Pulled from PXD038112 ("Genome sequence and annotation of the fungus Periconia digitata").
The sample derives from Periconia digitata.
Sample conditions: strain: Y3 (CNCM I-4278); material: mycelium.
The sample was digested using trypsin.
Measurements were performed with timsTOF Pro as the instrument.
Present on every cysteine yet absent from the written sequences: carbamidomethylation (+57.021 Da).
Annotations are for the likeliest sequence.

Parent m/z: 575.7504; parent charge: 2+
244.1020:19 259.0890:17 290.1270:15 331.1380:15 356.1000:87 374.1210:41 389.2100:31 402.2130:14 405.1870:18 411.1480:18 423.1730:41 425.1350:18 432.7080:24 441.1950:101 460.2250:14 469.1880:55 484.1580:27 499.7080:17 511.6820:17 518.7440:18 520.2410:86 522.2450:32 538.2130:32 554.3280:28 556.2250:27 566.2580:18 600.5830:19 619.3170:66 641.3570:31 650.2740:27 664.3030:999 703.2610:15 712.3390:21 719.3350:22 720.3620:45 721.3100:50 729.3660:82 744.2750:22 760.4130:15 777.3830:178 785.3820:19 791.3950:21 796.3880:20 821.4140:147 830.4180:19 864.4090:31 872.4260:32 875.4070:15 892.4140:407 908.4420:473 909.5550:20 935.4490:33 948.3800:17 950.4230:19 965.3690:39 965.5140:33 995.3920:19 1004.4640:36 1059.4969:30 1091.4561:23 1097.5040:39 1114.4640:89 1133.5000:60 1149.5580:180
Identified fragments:
389.2100 → y3
520.2410 → y4
664.3030 → y6
777.3830 → y7
892.4140 → y8
259.0890 → b2
374.1210 → b3
356.1000 → b3-H2O
469.1880 → b4-H2O
556.2250 → b5-H2O
744.2750 → b7-H2O
Plausible peptides: {"EEDISGMVDR": 0.90}
PTMs: none
Elemental formula: C45H75N13O20S
Calculated mass: 1149.4972 Da
Intensity explained: 46%
Backbone bonds with an ion: 5 of 9
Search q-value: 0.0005
Source protein: GYF domain-containing protein (PDIGIT_LOCUS7171, A0A9W4XV68)